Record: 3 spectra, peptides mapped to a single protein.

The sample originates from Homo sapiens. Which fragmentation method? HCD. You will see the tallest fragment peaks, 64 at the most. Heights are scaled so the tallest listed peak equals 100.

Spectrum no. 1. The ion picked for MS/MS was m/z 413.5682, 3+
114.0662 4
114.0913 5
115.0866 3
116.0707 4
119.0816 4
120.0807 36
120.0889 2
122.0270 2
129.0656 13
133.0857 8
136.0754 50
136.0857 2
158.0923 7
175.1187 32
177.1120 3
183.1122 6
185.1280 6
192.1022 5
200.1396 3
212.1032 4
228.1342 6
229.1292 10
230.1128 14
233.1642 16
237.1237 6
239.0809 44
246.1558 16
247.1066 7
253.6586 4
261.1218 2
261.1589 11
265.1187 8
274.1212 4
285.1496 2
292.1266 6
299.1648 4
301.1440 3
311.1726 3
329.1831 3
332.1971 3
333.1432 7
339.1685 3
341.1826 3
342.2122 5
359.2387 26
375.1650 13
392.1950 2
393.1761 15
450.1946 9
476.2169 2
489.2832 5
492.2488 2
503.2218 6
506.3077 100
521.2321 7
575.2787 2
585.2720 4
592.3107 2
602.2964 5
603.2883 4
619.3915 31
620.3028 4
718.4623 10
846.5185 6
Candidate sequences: {"GAYTQVIFLAR": "confident"}
Identified fragments:
* 506.3077 = y4
* 136.0754 = Y immonium
* 120.0807 = F immonium
* 175.1187 = y1
* 619.3915 = y5
* 359.2387 = y3
* 233.1642 = internal IF-CO
* 246.1558 = y2
* 393.1761 = b4
* 230.1128 = internal TQ
* 375.1650 = b4-H2O
* 129.0656 = b2
* 261.1589 = internal IF
* 229.1292 = y2-NH3
* 718.4623 = y6
* 265.1187 = internal YT
* 521.2321 = b5
* 247.1066 = internal YT-H2O
* 158.0923 = y1-NH3
* 292.1266 = b3
* 503.2218 = b5-H2O
* 228.1342 = internal QV
* 846.5185 = y7
* 185.1280 = internal LA
* 237.1237 = internal YT-CO
* 489.2832 = y4-NH3
* 342.2122 = y3-NH3
* 602.2964 = b6-H2O
* 212.1032 = internal TQ-H2O
* 620.3028 = b6
* 253.6586 = y4 2+
* 274.1212 = b3-H2O
* 329.1831 = internal TQV
* 200.1396 = internal QV-CO
* 311.1726 = internal TQV-H2O
* 332.1971 = internal FLA
* 592.3107 = a6

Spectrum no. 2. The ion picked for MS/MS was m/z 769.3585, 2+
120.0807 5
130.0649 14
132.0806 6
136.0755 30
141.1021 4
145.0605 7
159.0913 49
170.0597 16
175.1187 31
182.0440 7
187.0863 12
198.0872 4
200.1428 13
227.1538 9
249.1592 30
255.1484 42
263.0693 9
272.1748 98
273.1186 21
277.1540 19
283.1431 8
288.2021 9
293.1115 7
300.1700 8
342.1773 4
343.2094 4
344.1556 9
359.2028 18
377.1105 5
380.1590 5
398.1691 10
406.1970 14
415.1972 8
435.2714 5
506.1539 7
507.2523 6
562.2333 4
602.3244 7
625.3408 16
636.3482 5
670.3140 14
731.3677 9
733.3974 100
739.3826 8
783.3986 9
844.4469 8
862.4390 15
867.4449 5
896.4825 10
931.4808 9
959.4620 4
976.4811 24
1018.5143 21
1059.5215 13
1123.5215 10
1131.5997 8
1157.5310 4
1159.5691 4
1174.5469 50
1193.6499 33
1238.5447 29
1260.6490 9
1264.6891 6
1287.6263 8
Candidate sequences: {"WIDM(+15.99)NEPSNFIR": "confident"}
Identified fragments:
* 733.3974 = y6
* 272.1748 = a2
* 1174.5469 = y10-CH4SO
* 159.0913 = W immonium
* 175.1187 = y1
* 1238.5447 = y10
* 976.4811 = y8
* 862.4390 = y7
* 1059.5215 = y9-CH4SO
* 1123.5215 = y9
* 263.0693 = internal DM(+15.99)
* 288.2021 = y2
* 300.1700 = b2
* 1287.6263 = y11-CH4SO
* 415.1972 = b3
* 506.1539 = internal DM(+15.99)NE
* 377.1105 = internal DM(+15.99)N
* 120.0807 = F immonium
* 435.2714 = y3
* 636.3482 = y5
* 959.4620 = y8-NH3
* 562.2333 = b4

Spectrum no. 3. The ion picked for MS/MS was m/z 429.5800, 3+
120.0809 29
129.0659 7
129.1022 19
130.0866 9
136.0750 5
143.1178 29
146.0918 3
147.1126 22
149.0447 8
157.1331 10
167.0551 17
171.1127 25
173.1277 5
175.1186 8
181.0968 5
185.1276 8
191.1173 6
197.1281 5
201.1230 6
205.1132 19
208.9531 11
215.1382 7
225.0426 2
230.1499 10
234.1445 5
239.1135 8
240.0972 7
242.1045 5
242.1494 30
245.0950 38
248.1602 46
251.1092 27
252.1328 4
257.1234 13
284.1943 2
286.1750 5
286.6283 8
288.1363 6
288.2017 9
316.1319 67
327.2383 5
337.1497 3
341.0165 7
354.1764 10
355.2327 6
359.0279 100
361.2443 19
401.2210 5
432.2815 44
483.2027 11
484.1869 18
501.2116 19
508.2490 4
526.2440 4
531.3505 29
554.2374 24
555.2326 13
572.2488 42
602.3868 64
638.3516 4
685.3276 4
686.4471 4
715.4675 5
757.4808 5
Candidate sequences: {"QQPM(+15.99)ALAVALTK": "probable"}
Identified fragments:
* 316.1319 = internal PM(+15.99)A
* 602.3868 = y6
* 248.1602 = y2
* 432.2815 = y4
* 572.2488 = b5
* 245.0950 = internal PM(+15.99)
* 242.1494 = internal AVA
* 531.3505 = y5
* 143.1178 = internal AV-CO
* 171.1127 = internal AV
* 554.2374 = b5-H2O
* 147.1126 = y1
* 361.2443 = y3
* 501.2116 = b4
* 129.1022 = y1-H2O
* 484.1869 = b4-NH3
* 257.1234 = b2
* 483.2027 = b4-H2O
* 354.1764 = b3
* 157.1331 = internal AL-CO
* 230.1499 = y2-H2O
* 130.0866 = y1-NH3
* 185.1276 = internal AL
* 239.1135 = b2-H2O
* 240.0972 = b2-NH3
* 215.1382 = internal LT
* 355.2327 = internal ALAV
* 715.4675 = y7
* 197.1281 = internal LT-H2O
* 286.1750 = internal ALT
* 508.2490 = b5-CH4SO
* 685.3276 = b6
* 337.1497 = b3-NH3
* 284.1943 = internal LAV

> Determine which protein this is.
Lysosomal alpha-glucosidase (GAA, P10253).

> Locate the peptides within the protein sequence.
WIDMNEPSNFIR (516-527), QQPMALAVALTK (838-849), GAYTQVIFLAR (871-881).

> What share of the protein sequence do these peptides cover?
Sequence coverage is 4% (35 of 952 residues).